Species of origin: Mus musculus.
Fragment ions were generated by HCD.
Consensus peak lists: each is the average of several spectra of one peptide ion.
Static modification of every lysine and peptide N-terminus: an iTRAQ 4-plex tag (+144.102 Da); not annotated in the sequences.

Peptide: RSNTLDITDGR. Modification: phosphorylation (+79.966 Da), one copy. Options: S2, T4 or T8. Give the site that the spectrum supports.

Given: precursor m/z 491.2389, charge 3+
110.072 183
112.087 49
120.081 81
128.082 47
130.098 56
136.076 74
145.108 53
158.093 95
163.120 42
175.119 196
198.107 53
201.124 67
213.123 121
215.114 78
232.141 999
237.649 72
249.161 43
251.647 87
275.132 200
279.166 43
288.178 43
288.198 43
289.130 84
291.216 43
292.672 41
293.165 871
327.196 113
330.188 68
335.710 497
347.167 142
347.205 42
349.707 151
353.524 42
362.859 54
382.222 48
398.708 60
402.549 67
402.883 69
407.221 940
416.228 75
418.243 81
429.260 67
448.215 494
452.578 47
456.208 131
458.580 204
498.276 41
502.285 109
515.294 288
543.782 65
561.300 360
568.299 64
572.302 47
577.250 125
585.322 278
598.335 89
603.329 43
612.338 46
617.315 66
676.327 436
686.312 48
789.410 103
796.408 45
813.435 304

What is seen for b3++ at 251.647 and b3 at 502.285 fits T4 and does not fit S2. On the basis of y4 at 448.215, y5 at 561.300 and y6 at 676.327, the site that fits is T4, not T8. The modification is located at T4, i.e. RSNT(ph)LDITDGR.

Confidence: strong, 95%
Peak assignments: 175.119 y1, 232.141 y2, 347.167 y3, 448.215 y4, 561.300 y5, 676.327 y6, 789.410 y7, 502.285 b3, 251.647 b3++, 456.208 b6++, 158.093 y1-NH3, 215.114 y2-NH3, 577.250 y10-H2O++, 585.322 b4-H3PO4, 293.165 b4-H3PO4++, 349.707 b5-H3PO4++, 813.435 b6-H3PO4, 407.221 b6-H3PO4++, 458.580 parent-H3PO4+++, 112.087 imm R-NH3, 145.108 whole tag